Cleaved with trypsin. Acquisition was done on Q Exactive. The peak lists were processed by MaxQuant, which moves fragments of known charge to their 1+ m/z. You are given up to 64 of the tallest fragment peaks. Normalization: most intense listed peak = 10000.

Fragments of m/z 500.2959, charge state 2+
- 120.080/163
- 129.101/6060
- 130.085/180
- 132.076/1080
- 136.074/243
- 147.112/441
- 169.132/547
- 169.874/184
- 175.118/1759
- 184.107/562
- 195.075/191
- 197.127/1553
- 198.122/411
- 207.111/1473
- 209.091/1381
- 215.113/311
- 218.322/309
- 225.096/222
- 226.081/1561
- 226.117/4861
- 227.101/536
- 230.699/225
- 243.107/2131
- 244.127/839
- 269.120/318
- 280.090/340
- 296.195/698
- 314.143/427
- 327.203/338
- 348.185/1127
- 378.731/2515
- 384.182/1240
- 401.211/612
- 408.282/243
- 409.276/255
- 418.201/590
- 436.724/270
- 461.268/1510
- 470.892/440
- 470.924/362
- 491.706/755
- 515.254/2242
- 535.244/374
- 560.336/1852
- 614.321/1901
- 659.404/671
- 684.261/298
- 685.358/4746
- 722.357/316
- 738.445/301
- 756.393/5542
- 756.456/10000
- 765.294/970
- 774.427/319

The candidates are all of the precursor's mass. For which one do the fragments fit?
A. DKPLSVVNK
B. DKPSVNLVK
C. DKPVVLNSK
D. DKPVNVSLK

Best fit: C
How many b and y ions match? 5 for A, 5 for B, 8 for C and 6 for D.

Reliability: confident
Peak labels: {"y1-H2O": 129.101, "y1-NH3": 130.085, "y1": 147.112, "b2-H2O": 226.117, "b2-NH3": 227.101, "b2": 244.127, "internal PVV": 296.195, "internal VLN": 327.203, "y3": 348.185, "y7 2+": 378.731, "internal PVVL": 409.276, "y4": 461.268, "y5": 560.336, "y6": 659.404, "y7-H2O": 738.445, "y7": 756.456}